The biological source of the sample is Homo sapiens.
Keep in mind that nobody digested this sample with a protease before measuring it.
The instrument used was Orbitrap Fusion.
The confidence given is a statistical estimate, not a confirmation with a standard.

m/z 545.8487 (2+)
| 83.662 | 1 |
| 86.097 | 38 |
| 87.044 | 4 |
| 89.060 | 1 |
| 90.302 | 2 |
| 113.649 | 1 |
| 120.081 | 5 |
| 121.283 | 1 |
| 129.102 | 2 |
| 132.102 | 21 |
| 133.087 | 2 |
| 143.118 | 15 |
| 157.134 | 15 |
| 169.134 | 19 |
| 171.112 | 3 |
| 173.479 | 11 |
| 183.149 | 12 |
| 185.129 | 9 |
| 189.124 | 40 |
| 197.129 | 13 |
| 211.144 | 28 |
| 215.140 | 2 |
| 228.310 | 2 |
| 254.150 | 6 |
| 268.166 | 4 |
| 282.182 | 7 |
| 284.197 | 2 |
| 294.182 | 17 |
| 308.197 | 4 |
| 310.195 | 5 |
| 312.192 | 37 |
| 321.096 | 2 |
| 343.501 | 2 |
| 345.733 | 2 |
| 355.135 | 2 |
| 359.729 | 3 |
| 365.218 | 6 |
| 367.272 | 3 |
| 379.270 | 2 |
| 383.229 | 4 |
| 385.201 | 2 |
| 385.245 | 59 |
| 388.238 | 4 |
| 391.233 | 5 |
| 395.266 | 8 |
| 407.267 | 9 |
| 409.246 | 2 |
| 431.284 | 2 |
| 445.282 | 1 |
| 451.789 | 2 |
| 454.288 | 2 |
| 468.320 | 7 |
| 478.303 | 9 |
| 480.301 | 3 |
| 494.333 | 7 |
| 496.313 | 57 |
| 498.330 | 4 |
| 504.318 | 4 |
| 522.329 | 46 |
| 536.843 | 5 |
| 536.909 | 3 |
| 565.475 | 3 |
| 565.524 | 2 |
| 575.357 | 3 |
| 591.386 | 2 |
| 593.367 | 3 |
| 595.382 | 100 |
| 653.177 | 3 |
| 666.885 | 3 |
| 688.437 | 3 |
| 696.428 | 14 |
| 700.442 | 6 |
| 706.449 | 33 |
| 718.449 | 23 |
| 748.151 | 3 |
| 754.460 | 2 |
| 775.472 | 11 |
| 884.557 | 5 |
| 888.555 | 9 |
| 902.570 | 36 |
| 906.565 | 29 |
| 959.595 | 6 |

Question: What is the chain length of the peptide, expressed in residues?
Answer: 11 residues long.

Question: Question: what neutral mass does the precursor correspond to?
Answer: Result 1089.683 Da; calc: (m/z − 1.00728) × 2.

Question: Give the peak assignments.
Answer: imm L/I at 86.097 | y1 at 132.102 | a2 at 157.134 | internal PV-CO at 169.134 | y2-H2O at 171.112 | internal LP-CO at 183.149 | b2 at 185.129 | y2 at 189.124 | internal PV at 197.129 | internal LP at 211.144 | internal LT at 215.140 | internal PVG at 254.150 | b3 at 282.182 | internal PLT-H2O at 294.182 | internal PLP at 308.197 | internal PLT at 312.192 | a4 at 367.272 | y4 at 385.245 | b4 at 395.266 | internal PLPV at 407.267 | internal PLTP at 409.246 | a5 at 468.320 | b5-H2O at 478.303 | b5 at 496.313 | y5 at 498.330 | internal PLTPL at 522.329 | prec-H2O 2+ at 536.843 | b6-H2O at 575.357 | b6 at 593.367 | y6 at 595.382 | b7-H2O at 688.437 | y7 at 696.428 | b7 at 706.449 | b9-H2O at 884.557 | y9-H2O at 888.555 | b9 at 902.570 | y9 at 906.565 | b10 at 959.595

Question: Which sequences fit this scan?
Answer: ALPLTPLPVGL (confidence 99%)

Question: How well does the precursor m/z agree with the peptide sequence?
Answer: The m/z should be 545.8472 in theory, so the error is +2.8 ppm.

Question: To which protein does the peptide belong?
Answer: TLE family member 5 (TLE5, Q08117), residues 139 to 149.

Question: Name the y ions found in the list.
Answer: y1, y2, y4, y5, y6, y7 and y9.

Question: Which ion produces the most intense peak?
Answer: The peak at m/z 595.382 belongs to y6, i.e. the last 6 residues (PLPVGL), charge 1+.